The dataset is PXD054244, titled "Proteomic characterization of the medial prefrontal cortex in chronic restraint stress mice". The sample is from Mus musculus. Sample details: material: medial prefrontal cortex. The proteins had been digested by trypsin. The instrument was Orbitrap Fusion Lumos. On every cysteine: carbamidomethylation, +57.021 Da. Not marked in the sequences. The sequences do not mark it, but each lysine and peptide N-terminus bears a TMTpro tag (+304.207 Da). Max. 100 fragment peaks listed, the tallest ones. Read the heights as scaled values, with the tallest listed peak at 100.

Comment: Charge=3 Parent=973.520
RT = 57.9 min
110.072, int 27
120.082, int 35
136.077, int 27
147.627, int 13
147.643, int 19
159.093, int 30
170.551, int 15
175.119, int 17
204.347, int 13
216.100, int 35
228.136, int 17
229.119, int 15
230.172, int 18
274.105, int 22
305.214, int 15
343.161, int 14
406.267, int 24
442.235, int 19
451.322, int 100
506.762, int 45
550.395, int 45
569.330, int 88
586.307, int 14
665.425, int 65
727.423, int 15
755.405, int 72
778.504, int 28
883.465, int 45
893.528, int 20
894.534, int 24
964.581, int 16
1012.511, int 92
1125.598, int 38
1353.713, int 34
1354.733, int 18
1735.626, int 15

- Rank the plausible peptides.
  TYWQELIDLNTGESADIDVK
Confidence: very strong, 99%

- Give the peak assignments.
  136.077 → immonium Y
159.093 → immonium W
216.100 → internal-NT
228.136 → internal-LN
229.119 → internal-ID
274.105 → internal-GES
305.214 → tag ion
343.161 → internal-DLN
406.267 → b_1
451.322 → y_1
550.395 → y_2
569.330 → b_2
665.425 → y_3
727.423 → a_3
755.405 → b_3
778.504 → y_4
883.465 → b_4
893.528 → y_5
964.581 → y_6
1012.511 → b_5
1125.598 → b_6
1353.713 → b_8

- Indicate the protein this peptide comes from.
  [Pyruvate dehydrogenase [acetyl-transferring]]-phosphatase 1, mitochondrial (Pdp1, Q3UV70), residues 214 to 233.